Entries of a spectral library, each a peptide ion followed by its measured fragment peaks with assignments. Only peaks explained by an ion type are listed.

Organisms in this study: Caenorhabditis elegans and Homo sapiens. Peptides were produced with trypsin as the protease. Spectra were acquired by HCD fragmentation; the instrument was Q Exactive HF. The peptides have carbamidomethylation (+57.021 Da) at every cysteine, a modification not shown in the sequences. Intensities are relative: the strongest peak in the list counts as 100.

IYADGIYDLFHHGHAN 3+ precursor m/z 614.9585
mz=136.076 | I=100 | ann=Imm-Y
mz=187.071 | I=9 | ann=y2-NH3
mz=244.093 | I=18 | ann=int ADG
mz=249.160 | I=53 | ann=a2
mz=277.155 | I=15 | ann=b2
mz=341.157 | I=6 | ann=y3
mz=350.135 | I=4 | ann=int YAD
mz=357.177 | I=8 | ann=int ADGI
mz=392.182 | I=3 | ann=int IYD
mz=398.177 | I=6 | ann=y4
mz=403.184 | I=3 | ann=int HGHA
mz=407.154 | I=5 | ann=int YADG
mz=449.206 | I=3 | ann=int DGIY
mz=518.212 | I=4 | ann=y5-NH3
mz=535.238 | I=14 | ann=y5
mz=605.774 | I=6 | ann=y10++
mz=672.296 | I=10 | ann=y6
mz=682.312 | I=4 | ann=y12-NH3++
mz=690.828 | I=3 | ann=y12++
mz=748.337 | I=3 | ann=y13++
mz=819.370 | I=7 | ann=y7
mz=820.382 | I=10 | ann=b14++
mz=915.425 | I=4 | ann=y8-NH3
mz=932.448 | I=4 | ann=y8
mz=1047.481 | I=8 | ann=y9
mz=1193.509 | I=5 | ann=y10-NH3
mz=1210.542 | I=12 | ann=y10
Probability correct: 0.99